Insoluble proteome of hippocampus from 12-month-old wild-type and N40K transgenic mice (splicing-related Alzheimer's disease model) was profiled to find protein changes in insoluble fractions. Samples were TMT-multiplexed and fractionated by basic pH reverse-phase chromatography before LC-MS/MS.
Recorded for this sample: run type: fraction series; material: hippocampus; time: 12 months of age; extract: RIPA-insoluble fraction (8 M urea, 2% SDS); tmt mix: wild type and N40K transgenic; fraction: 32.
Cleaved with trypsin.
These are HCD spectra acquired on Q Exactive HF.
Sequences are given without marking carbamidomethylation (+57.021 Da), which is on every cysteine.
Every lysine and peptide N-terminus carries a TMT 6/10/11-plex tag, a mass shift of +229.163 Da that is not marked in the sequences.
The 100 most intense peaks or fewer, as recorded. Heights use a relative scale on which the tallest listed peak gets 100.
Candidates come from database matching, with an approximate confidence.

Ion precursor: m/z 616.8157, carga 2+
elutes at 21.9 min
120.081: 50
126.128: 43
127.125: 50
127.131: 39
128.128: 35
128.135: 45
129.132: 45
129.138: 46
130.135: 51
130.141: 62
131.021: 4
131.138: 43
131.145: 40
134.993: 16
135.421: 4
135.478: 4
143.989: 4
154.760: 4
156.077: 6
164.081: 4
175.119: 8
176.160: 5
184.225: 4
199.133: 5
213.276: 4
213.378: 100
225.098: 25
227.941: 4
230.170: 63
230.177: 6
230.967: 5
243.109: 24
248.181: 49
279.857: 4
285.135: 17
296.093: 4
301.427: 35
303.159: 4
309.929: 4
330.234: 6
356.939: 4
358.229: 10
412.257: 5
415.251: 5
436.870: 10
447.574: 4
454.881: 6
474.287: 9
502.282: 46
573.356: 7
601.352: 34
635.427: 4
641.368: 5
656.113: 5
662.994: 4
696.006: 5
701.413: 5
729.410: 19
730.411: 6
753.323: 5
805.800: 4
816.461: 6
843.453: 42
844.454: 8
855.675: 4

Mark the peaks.
immonium F 120.081 | reporter ion 126.128 | reporter ion 127.125 | reporter ion 127.131 | reporter ion 128.128 | reporter ion 128.135 | reporter ion 129.132 | reporter ion 129.138 | reporter ion 130.135 | reporter ion 130.141 | reporter ion 131.138 | reporter ion 131.145 | y(2)-H2O+ 225.098 | intact tag 230.170 | y(2)+ 243.109 | a(1)+ 330.234 | b(1)+ 358.229 | b(2)+ 415.251 | a(3)+ 474.287 | b(3)+ 502.282 | a(4)+ 573.356 | b(4)+ 601.352 | a(5)+ 701.413 | b(5)+ 729.410 | b(5)+ iso1 730.411 | b(6)+ 843.453 | b(6)+ iso1 844.454

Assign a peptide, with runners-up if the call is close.
QGSVQNFHS, firm

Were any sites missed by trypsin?
No site was missed.